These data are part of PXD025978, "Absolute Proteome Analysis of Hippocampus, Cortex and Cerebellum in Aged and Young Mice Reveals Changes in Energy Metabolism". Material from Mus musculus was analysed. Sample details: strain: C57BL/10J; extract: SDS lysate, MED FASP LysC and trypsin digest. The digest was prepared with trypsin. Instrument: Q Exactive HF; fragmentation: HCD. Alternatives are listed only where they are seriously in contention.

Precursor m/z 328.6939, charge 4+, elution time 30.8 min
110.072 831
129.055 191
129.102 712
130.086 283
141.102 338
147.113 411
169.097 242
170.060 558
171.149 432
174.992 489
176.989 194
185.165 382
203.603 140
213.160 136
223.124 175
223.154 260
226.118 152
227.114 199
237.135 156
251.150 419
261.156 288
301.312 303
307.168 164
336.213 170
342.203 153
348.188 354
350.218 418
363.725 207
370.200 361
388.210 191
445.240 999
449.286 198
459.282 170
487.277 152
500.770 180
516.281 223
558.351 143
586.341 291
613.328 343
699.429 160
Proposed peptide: IVVHLHPAPSNK, 0.99
Modified residues: none
Elemental formula: C60H98N18O15
Theoretical neutral mass: 1310.7459 Da
Explained intensity: 66%
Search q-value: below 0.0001
Explained peaks: [(110.07, "Imm-H"), (129.10, "y1-H2O"), (130.09, "y1-NH3"), (141.10, "internal-PA-CO"), (147.11, "y1"), (169.10, "internal-PA"), (185.17, "a2"), (213.16, "b2"), (223.12, "y4^2"), (223.15, "internal-HL-CO"), (237.14, "internal-VH"), (251.15, "internal-HL"), (261.16, "y2"), (307.17, "y6^2"), (348.19, "y3"), (350.22, "b6^2"), (388.21, "internal-HLH"), (445.24, "y4"), (449.29, "b4"), (487.28, "internal-VHLH"), (500.77, "y9^2"), (516.28, "y5"), (613.33, "y6"), (699.43, "b6")]